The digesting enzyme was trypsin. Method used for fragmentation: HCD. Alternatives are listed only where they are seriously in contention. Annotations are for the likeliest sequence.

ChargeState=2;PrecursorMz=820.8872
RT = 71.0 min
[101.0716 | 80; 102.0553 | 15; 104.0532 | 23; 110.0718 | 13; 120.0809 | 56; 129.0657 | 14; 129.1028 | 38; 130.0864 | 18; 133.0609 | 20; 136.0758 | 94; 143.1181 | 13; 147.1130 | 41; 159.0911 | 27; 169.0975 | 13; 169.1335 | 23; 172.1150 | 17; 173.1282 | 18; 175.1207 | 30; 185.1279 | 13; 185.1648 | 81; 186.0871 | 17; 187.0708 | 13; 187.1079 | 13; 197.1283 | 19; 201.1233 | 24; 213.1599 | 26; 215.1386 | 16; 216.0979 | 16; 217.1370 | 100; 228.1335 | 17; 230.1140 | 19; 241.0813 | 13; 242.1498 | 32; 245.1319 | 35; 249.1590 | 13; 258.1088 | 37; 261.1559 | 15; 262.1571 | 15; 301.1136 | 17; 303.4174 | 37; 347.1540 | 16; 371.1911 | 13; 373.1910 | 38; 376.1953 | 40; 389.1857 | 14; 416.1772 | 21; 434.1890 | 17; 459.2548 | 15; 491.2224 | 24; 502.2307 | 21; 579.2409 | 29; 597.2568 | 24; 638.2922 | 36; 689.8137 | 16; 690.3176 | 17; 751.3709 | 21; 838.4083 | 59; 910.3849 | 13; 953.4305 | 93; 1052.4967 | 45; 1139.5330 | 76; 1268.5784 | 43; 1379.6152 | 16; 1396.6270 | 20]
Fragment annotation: 175.1207 -> y1, 376.1953 -> y3, 491.2224 -> y4, 638.2922 -> y5, 751.3709 -> y6, 838.4083 -> y7, 953.4305 -> y8, 1052.4967 -> y9, 1139.5330 -> y10, 1268.5784 -> y11, 1396.6270 -> y12, 245.1319 -> b2, 373.1910 -> b3, 502.2307 -> b4, 1379.6152 -> b12, 689.8137 -> y12-18^2, 690.3176 -> y12-17^2, 217.1370 -> a2, 169.0975 -> internal SV-18, 173.1282 -> internal SL-28, 187.1079 -> internal SV, 201.1233 -> internal SL, 230.1140 -> internal QE-28, 242.1498 -> internal LQ, 258.1088 -> internal QE, 371.1911 -> internal LQE, 101.0716 -> immonium Q, 102.0553 -> immonium E, 104.0532 -> immonium M, 120.0809 -> immonium F
Call: MLQESVDSLFDNSR (very strong, 99%)
Chemical formula: C68H109N19O26S
Calculated monoisotopic mass: 1639.7512 Da
Measured neutral mass: 1639.760 Da
Residues whose order the peaks leave open: M1-L2